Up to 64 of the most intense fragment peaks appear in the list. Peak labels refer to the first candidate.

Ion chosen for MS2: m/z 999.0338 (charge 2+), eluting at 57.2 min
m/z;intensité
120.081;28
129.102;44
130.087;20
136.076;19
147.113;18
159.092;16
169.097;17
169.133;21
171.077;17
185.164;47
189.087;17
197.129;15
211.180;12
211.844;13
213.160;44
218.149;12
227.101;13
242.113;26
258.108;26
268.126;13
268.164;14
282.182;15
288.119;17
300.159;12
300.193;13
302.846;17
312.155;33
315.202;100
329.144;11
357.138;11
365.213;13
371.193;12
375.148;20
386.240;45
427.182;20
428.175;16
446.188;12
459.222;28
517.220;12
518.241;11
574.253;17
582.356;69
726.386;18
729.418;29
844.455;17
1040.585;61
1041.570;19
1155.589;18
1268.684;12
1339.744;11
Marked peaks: 147.113 y1 +K, 218.149 y2 +A, 315.202 y3 +P, 386.240 y4 +A, 582.356 y6 +PV, 729.418 y7 +F, 844.455 y8 +D, 1040.585 y10 +PV, 1155.589 y11 +D, 1268.684 y12 +I, 1339.744 y13 +A, 213.160 b2 +IV, 300.193 b3 +S, 129.102 y1-H2O, 130.087 y1-NH3, 282.182 b3-H2O, 185.164 a2, 169.097 internal AP, 169.133 internal PV-CO, 171.077 internal ST-H2O, 189.087 internal ST, 197.129 internal PV, 258.108 internal ADA, 268.164 internal PVA, 288.119 internal TAD, 312.155 internal DPV, 329.144 internal ADAA, 371.193 internal DAAI, 375.148 internal STAD, 427.182 internal DPVD, 459.222 internal PVDF, 120.081 imm. F
Proposed peptide: IVSTADAAIDPVDFPVAPAK
ID confidence: 0.99
PTMs: none; Monoisotopic mass: 1996.0517 Da; Share of listed intensity explained: 76%; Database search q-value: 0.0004; Precursor neutral mass: 1996.053 Da; Order taken from the database: I1-V2, T4-A7, P11-V12, P15-V16

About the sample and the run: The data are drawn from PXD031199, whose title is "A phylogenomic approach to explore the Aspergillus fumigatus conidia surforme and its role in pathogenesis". Sample conditions: material: conidial surface peptides (trypsin shaving); medium: potato dextrose agar. The proteins underwent trypsin digestion. Which instrument? Q Exactive HF.